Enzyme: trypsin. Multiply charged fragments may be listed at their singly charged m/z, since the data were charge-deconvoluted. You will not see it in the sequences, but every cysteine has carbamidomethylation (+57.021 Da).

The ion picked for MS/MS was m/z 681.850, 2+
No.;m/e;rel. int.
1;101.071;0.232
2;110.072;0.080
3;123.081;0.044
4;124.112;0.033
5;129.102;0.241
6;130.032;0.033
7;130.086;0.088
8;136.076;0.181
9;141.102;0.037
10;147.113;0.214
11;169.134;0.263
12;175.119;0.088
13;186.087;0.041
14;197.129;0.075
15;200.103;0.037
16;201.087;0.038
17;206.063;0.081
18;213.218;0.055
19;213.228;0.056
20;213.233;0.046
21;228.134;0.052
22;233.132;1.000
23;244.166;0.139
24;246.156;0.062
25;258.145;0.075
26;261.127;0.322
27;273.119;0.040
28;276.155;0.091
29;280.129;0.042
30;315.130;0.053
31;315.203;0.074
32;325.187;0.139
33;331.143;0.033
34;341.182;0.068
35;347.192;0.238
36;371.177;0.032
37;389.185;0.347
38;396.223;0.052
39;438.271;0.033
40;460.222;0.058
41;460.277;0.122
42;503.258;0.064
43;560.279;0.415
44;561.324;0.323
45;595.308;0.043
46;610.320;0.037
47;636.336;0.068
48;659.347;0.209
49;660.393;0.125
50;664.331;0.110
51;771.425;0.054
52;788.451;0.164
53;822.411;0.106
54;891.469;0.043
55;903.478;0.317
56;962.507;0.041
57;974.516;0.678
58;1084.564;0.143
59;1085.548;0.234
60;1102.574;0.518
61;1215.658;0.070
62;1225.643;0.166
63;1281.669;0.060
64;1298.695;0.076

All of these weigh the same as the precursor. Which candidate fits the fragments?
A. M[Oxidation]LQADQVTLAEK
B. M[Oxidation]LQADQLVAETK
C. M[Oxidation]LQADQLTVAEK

A

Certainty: 0.99
Matched peaks: 233.13 [a2], 974.52 [y9], 1102.57 [y10], 389.19 [b3], 561.32 [y5], 261.13 [b2], 903.48 [y8], 129.10 [y1-H2O], 347.19 [y3], 1085.55 [y10-NH3], 101.07 [immonium Q], 147.11 [y1], 788.45 [y7], 1084.56 [y10-H2O], 325.19 [b3-CH4SO], 660.39 [y6], 460.28 [y4], 276.16 [y2], 130.09 [y1-NH3], 197.13 [b2-CH4SO], 258.15 [y2-H2O], 1215.66 [y11], 460.22 [b4], 771.43 [y7-NH3], 315.13 [internal-QAD], 396.22 [b4-CH4SO], 228.13 [internal-QV], 201.09 [internal-AE], 200.10 [internal-QA], 371.18 [b3-H2O]